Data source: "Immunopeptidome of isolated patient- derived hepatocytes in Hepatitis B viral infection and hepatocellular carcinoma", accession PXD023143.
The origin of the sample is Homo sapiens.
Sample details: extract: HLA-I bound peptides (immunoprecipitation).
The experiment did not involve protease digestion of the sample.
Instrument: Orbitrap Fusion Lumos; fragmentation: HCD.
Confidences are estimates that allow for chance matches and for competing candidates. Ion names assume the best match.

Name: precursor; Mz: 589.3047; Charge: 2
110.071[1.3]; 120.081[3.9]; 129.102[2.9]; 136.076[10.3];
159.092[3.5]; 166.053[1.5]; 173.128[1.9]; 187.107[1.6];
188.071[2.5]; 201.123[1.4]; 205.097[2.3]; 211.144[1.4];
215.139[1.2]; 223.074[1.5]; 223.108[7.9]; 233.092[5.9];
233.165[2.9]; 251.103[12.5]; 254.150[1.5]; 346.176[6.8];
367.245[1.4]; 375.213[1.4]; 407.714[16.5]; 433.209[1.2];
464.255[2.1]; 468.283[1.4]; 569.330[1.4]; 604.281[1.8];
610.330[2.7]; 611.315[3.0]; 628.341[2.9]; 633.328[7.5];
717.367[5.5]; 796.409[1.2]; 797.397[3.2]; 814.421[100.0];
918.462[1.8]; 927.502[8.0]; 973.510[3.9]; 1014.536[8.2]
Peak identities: 205.10 y1 +W; 604.28 y4 +REN; 717.37 y5 +L; 814.42 y6 +P; 407.71 y6²⁺; 927.50 y7 +I; 464.26 y7²⁺; 1014.54 y8 +S; 251.10 b2 +YS; 973.51 b8; 796.41 y6-H2O; 797.40 y6-NH3; 233.09 b2-H2O; 346.18 b3-H2O; 223.11 a2; 173.13 SI-CO internal; 201.12 SI internal; 211.14 IP internal; 367.25 PLR internal; 610.33 PLREN internal; 136.08 imm. Y; 159.09 imm. W
Putative peptide: YSIPLRENW
Estimated probability: 99%
Not ruled out: none
Mods: none
Chemical formula: C55H80N14O15
Monoisotopic mass: 1176.5928 Da
Precursor mass error: +1.8 ppm
Intensity explained: 83%
Bonds covered: 6 of 8
From protein: Probable C-mannosyltransferase DPY19L4 (DPY19L4, Q7Z388)
Position in protein: 212-220
Neutral mass: 1176.595 Da